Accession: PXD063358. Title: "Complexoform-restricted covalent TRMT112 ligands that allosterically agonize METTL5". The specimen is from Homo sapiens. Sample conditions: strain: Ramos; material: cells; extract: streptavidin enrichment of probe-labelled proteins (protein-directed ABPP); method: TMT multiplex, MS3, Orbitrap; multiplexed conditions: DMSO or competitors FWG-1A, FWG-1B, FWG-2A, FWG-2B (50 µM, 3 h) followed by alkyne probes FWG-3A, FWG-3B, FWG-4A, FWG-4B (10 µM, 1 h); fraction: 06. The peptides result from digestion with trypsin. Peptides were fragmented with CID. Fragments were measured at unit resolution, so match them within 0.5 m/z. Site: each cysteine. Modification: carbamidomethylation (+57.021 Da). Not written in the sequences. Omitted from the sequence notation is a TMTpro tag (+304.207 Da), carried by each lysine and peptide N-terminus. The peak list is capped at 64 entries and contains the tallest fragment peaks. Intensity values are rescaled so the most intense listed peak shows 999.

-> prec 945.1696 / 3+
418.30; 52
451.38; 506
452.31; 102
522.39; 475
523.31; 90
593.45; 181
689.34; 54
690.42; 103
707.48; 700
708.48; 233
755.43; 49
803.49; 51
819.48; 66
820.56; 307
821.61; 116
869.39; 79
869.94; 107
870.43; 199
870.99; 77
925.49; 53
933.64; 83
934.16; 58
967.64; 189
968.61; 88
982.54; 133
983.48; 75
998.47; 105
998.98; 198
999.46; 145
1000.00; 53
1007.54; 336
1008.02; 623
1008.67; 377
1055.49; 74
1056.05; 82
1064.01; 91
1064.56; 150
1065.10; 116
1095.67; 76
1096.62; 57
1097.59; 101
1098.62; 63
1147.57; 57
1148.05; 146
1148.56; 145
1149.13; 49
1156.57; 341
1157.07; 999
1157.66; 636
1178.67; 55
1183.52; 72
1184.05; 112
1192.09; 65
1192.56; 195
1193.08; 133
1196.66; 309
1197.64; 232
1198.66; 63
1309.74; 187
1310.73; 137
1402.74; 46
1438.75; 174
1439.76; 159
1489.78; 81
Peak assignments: 451.38 is y1+ +K; 998.47 is y6+; 1097.59 is y7+ +V; 1438.75 is y10+ +LDI; 870.43 is y13++ +QAT; 982.54 is b6+; 1095.67 is b7+ +L; 1148.56 is b18++; 1192.09 is b19++ +S; 689.34 is b10-H2O++; 803.49 is b12-H2O++; 593.45 is a3+; 452.31 is y1+ iso1; 983.48 is b6+ iso1; 1096.62 is b7+ iso1; 1098.62 is y7+ iso1; 1439.76 is y10+ iso1
Interpretation: DNSM[Oxidation]TLLQATLDIVETETSK
ID confidence: 90%
PTMs: oxidation on M4 | Elemental formula: C108[13C]14H207N25[15N]4O44S | Share of listed intensity explained: 20% | Bonds covered: 7 of 19 | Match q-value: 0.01 | From protein: 24-hydroxycholesterol 7-alpha-hydroxylase (CYP39A1, Q9NYL5) | Residues: 241-260 | Order taken from the database: D1-L6, Q8-T10, L11-I13, E15-T18